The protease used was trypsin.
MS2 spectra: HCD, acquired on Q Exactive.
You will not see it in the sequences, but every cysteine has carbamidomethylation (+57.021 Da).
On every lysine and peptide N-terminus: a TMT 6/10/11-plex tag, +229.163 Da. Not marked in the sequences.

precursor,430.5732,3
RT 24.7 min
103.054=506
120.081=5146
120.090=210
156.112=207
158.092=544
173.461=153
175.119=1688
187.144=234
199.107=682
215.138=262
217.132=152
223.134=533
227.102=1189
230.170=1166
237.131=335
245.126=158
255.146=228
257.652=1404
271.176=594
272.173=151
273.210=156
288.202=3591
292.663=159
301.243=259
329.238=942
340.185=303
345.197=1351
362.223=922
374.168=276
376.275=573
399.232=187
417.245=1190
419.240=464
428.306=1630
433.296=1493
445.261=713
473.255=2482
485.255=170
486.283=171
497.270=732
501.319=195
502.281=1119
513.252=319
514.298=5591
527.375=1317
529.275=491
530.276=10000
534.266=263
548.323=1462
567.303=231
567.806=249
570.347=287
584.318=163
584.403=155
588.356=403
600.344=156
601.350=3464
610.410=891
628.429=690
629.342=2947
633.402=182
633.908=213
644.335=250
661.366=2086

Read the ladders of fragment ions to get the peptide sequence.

The neutral mass is 1288.698 Da for the 3+ precursor at m/z 430.5732.

y ions, from the C-terminus, starting at water plus a proton (19.018):
y1 175.119: +156.101 = R
y2 288.202: +113.083 = L/I
y3 417.245: +129.043 = E
y4 514.298: +97.053 = P
y5 661.366: +147.068 = F
From the last y ion up to MH+: 628.34 = unidentified residues

Here is the b series, read from the N-terminus and starting from a proton (1.007):
b1 345.197: +344.190 = D with the terminal +229.16
b2 473.255: +128.058 = Q
b3 530.276: +57.021 = G
b4 629.342: +99.066 = V

The peptide comes out as DQGVFPEIR, calculated mass 1288.698 Da. Caveat: nothing in these steps tells L from I.

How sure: high, 99%
Annotation:
530.276  b3
514.298  y4
120.081  immonium F
288.202  y2
601.350  a4
629.342  b4
473.255  b2
661.366  y5
175.119  y1
257.652  y4^2
345.197  b1
417.245  y3
227.102  int PE
230.170  intact tag
502.281  a3
497.270  y4-NH3
445.261  a2
199.107  int PE-CO
271.176  y2-NH3
158.092  y1-NH3
513.252  b3-NH3
340.185  int PEI
374.168  int FPE
644.335  y5-NH3
399.232  y3-H2O
245.126  int FP
217.132  int FP-CO